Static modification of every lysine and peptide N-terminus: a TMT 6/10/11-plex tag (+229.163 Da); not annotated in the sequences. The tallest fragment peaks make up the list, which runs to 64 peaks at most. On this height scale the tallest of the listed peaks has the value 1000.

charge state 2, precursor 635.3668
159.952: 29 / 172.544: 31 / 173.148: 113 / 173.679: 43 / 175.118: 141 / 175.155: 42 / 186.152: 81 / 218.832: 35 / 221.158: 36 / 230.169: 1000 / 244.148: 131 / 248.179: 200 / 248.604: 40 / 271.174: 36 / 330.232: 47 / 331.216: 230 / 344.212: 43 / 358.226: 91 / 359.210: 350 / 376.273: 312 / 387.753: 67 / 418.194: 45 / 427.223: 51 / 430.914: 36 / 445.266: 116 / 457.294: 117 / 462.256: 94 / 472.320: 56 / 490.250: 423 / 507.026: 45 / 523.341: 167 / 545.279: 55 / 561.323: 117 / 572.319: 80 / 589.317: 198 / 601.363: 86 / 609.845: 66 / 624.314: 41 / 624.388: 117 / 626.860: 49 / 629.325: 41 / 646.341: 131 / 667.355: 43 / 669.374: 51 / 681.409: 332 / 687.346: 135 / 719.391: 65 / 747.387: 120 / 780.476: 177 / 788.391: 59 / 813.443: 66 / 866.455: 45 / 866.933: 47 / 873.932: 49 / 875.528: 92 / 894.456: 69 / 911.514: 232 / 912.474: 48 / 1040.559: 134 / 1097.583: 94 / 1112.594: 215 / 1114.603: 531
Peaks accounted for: 376.273 y(1) +K; 523.341 y(2) +F; 624.388 y(3) +T; 681.409 y(4) +G; 780.476 y(5) +V; 911.514 y(6) +M; 359.210 b(1) +E; 490.250 b(2) +M; 589.317 b(3) +V; 646.341 b(4) +G; 747.387 b(5) +T; 894.456 b(6) +F; 331.216 a(1); 462.256 a(2); 561.323 a(3); 719.391 a(5); 866.455 a(6); 230.169 whole tag
Proposed sequence: EMVGTFK [0.99]
Modifications: only the fixed ones | Error: -1.1 ppm | Intensity explained: 53% | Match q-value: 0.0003 | Observed mass: 1268.719 Da

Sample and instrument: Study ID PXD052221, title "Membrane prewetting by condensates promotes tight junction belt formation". Sample: Canis lupus familiaris. Sample details: strain: MDCK-II. Protease: trypsin. The peptides were measured on Orbitrap Fusion Lumos.